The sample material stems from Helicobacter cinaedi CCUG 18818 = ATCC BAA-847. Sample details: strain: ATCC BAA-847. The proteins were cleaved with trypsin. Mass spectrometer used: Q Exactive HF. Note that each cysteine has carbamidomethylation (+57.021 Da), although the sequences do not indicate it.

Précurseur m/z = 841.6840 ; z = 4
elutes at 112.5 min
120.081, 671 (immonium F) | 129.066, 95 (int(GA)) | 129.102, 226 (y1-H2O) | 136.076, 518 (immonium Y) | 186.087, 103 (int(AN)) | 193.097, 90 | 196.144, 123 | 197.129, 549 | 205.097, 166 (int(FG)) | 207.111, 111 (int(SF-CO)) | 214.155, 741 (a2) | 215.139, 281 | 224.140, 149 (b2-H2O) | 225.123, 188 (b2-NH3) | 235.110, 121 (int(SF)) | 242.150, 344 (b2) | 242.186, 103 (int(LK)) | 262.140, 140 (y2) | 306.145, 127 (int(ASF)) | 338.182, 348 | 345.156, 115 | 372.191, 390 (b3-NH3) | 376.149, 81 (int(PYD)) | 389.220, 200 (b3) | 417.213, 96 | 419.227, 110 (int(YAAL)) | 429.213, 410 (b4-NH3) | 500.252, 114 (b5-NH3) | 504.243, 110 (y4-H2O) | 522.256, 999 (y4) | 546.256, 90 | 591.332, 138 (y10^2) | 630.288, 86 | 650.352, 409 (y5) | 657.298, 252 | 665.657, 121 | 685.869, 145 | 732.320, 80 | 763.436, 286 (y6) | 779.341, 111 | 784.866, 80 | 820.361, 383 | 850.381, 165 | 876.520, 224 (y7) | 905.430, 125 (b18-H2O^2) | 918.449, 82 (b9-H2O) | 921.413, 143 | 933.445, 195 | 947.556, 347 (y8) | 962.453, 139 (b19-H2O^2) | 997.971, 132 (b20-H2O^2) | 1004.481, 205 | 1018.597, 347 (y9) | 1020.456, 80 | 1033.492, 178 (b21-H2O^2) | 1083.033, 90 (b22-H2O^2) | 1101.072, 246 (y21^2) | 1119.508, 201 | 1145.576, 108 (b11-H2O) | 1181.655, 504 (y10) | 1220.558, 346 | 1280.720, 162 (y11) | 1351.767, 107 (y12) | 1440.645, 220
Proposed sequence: QLFGASFANVQPHSGSQANAAVYAALLKPYDK
Posterior probability: 90%
PTMs: none; Calculated monoisotopic mass: 3362.7048 Da; Mass error: +0.6 ppm; Organism: Helicobacter cinaedi; Measured neutral mass: 3362.707 Da